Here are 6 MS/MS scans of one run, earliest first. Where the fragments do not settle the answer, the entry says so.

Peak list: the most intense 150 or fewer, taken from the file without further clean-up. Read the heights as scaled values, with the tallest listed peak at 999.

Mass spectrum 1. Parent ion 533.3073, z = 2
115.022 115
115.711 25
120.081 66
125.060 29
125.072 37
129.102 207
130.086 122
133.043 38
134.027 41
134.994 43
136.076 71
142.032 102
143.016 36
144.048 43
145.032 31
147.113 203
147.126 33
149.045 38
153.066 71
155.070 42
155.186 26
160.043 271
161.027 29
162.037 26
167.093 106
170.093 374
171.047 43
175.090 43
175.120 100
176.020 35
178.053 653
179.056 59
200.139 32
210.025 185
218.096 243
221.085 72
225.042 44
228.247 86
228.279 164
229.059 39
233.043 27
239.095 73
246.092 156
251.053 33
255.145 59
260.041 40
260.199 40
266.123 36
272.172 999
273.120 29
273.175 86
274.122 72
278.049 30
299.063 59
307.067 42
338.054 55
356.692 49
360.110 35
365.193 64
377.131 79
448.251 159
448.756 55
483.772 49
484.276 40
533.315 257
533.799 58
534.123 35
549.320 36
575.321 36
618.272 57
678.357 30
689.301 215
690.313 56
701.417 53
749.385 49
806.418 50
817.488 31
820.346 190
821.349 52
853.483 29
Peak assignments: no ion series assigned
Ranking: unidentified

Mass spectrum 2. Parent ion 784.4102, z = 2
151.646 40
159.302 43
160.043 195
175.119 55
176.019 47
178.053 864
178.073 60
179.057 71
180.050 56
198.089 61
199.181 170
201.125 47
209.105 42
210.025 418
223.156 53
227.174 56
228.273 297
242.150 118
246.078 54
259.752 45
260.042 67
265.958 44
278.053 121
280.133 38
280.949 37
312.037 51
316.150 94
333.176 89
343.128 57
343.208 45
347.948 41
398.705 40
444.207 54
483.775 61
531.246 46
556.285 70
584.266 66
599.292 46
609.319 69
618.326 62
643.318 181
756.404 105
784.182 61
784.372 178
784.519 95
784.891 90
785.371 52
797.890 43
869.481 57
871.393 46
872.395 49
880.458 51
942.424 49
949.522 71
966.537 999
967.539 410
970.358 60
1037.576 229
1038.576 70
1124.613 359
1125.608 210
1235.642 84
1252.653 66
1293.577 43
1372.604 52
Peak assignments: 556.285 = y4, 643.318 = y5 +S, 756.404 = y6 +L, 869.481 = y7 +L, 966.537 = y8 +P, 483.775 = y8++, 1037.576 = y9 +A, 1124.613 = y10 +S, 1252.653 = y11 +Q, 316.150 = b3 +SDI, 444.207 = b4 +Q, 531.246 = b5 +S, 949.522 = y8-NH3, 1235.642 = y11-NH3, 618.326 = y11-NH3++, 584.266 = b6-H2O, 199.181 = internal-LL-CO, 201.125 = internal-LS, 227.174 = internal-LL, 242.150 = internal-IQ, 967.539 = y8 iso1, 1038.576 = y9 iso1, 1125.608 = y10 iso1
Ranking:
1) SDIQSAPLLSSH(cam)QK - 0.70

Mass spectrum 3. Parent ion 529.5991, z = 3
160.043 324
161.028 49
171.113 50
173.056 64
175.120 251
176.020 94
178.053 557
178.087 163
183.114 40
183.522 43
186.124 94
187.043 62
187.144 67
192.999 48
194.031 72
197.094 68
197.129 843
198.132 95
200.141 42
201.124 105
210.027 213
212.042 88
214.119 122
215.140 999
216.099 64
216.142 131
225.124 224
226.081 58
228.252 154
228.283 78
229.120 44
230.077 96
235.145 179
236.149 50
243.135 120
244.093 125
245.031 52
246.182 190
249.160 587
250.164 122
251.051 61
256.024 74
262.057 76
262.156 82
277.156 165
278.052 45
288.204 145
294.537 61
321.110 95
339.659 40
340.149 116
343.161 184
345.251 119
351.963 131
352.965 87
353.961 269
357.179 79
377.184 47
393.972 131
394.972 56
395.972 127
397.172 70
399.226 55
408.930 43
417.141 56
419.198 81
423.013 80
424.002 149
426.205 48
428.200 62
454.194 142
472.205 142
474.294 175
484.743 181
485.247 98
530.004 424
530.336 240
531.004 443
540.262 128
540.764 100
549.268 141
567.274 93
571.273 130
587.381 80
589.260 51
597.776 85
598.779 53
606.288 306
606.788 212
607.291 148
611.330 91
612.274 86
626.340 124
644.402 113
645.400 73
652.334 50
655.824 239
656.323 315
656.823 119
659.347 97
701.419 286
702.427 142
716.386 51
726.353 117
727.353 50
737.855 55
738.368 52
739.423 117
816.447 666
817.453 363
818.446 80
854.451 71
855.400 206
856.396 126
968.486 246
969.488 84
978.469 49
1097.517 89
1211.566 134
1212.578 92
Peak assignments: 175.120 = y1 +R, 288.204 = y2 +I, 611.330 = y4 +H(cam)E, 726.353 = y5 +D, 855.400 = y6 +E, 428.200 = y6++, 968.486 = y7 +L, 484.743 = y7++, 1097.517 = y8 +E, 549.268 = y8++, 1211.566 = y9 +N, 606.288 = y9++, 655.824 = y10++ +V, 277.156 = b2 +LY, 419.198 = y6-H2O++, 540.262 = y8-H2O++, 597.776 = y9-NH3++, 249.160 = a2, 343.161 = internal-VNE, 357.179 = internal-NEL, 377.184 = internal-YVN, 250.164 = a2 iso1, 485.247 = y7++ iso1, 540.764 = y8-H2O++ iso1, 606.788 = y9++ iso1, 607.291 = y9++ iso2, 656.323 = y10++ iso1, 656.823 = y10++ iso2, 727.353 = y5 iso1, 856.396 = y6 iso1, 969.488 = y7 iso1, 1212.578 = y9 iso1
Ranking:
1) LYVNELEDH(cam)EIR - 0.60
2) LYVNELEDHE(cam)IR - 0.10
The site of the modification is ambiguous.

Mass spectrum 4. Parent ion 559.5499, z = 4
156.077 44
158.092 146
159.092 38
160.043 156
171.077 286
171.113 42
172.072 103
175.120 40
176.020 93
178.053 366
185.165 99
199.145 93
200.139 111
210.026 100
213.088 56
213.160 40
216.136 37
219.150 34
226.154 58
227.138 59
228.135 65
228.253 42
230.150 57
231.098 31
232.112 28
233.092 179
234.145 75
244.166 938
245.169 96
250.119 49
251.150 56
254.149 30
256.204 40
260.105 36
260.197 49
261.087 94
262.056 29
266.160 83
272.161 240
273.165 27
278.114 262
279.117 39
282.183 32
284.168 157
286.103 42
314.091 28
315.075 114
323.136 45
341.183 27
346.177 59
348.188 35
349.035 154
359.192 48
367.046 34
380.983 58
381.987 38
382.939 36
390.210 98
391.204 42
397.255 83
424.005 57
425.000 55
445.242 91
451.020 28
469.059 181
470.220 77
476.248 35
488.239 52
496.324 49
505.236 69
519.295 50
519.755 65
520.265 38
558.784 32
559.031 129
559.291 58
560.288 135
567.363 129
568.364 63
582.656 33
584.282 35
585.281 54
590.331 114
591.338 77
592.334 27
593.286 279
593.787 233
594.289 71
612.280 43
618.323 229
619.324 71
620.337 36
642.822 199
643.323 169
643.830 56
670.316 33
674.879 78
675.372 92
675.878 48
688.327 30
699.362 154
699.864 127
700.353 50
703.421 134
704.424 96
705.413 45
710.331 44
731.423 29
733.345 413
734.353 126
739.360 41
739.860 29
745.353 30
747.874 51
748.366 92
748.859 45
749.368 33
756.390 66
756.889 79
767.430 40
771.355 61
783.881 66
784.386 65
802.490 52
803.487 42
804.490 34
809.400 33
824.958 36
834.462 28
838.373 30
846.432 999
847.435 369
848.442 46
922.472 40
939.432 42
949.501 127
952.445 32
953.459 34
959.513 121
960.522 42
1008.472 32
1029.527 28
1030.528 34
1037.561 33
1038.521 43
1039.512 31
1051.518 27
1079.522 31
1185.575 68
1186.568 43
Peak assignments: 284.168 = y2 +HK, 397.255 = y3 +I, 496.324 = y4 +V, 567.363 = y5 +A, 674.879 = y11++, 731.423 = y12++ +I, 230.150 = b2 +TK, 359.192 = b3 +E, 488.239 = b4 +E, 585.281 = b5 +P, 771.355 = b7 +DA, 748.366 = b12++, 783.881 = b13++ +A, 266.160 = y2-H2O, 341.183 = b3-H2O, 470.220 = b4-H2O, 1185.575 = b10-H2O, 739.360 = b12-H2O++, 568.364 = y5 iso1, 739.860 = b12-H2O++ iso1, 784.386 = b13++ iso1, 1186.568 = b10-H2O iso1
Ranking:
1) TKEEPDAIYRYEAVAVIHK via the M+3 peak - 0.90
Calculated monoisotopic mass: 2231.1586 Da | Bond coverage: 12 of 18

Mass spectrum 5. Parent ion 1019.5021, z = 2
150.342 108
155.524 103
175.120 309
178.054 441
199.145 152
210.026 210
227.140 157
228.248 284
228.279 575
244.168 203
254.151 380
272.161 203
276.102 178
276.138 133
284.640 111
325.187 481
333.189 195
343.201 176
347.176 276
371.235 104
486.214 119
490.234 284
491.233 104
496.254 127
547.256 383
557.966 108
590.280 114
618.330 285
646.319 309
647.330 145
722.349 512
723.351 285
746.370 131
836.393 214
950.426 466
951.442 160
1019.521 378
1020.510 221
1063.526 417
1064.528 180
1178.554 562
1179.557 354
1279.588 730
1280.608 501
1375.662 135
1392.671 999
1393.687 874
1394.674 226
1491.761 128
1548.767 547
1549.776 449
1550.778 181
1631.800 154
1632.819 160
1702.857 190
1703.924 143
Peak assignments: 175.120 = y1 +R, 333.189 = y3 +SA, 496.254 = y4 +Y, 722.349 = y6 +PE, 836.393 = y7 +N, 950.426 = y8 +N, 1063.526 = y9 +I, 1178.554 = y10 +D, 1279.588 = y11 +T, 1392.671 = y12 +L, 1491.761 = y13 +V, 746.370 = y13++, 1548.767 = y14 +G, 272.161 = b2 +(cam)-LT, 343.201 = b3 +A, 490.234 = b4 +M(ox), 547.256 = b5 +G, 646.319 = b6 +V, 1375.662 = y12-NH3, 1631.800 = y15-CH4SO, 254.151 = b2-H2O, 325.187 = b3-H2O, 244.168 = a2, 618.330 = a6, 276.102 = internal-AM(ox)G, 723.351 = y6 iso1, 1064.528 = y9 iso1, 1179.557 = y10 iso1, 1549.776 = y14 iso1, 1550.778 = y14 iso2
Ranking:
1) (cam)-LTAM(ox)GVLTDINNPEYSAR - 0.75

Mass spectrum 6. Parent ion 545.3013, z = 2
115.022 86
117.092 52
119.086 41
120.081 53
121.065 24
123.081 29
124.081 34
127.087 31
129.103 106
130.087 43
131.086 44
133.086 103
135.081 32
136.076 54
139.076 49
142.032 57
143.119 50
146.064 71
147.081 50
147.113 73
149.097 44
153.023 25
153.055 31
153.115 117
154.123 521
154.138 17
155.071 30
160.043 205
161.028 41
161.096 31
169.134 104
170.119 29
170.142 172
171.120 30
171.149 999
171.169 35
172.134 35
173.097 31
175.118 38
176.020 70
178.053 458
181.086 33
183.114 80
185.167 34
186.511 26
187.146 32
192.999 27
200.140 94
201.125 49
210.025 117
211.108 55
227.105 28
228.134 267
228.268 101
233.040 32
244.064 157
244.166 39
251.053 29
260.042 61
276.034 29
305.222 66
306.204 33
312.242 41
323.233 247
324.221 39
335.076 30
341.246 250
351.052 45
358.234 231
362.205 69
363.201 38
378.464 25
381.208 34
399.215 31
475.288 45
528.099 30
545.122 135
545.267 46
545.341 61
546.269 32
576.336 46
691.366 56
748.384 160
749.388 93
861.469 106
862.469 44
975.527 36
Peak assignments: 147.113 = y1 +K, 362.205 = y3 +SQ, 475.288 = y4 +L, 576.336 = y5 +T, 691.366 = y6 +D, 748.384 = y7 +G, 861.469 = y8 +L, 228.134 = b2 +LN, 129.103 = y1-H2O, 130.087 = y1-NH3, 211.108 = b2-NH3, 200.140 = a2, 749.388 = y7 iso1, 862.469 = y8 iso1
Ranking:
1) LNLGDTLSQK via the M+1 peak - 0.99
Calculated monoisotopic mass: 1087.5873 Da | Bond coverage: 7 of 9 | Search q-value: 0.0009

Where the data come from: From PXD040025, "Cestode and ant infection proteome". The biological material was derived from Temnothorax nylanderi. The protease here was trypsin. MS instrument: Q Exactive HF | fragmentation: HCD.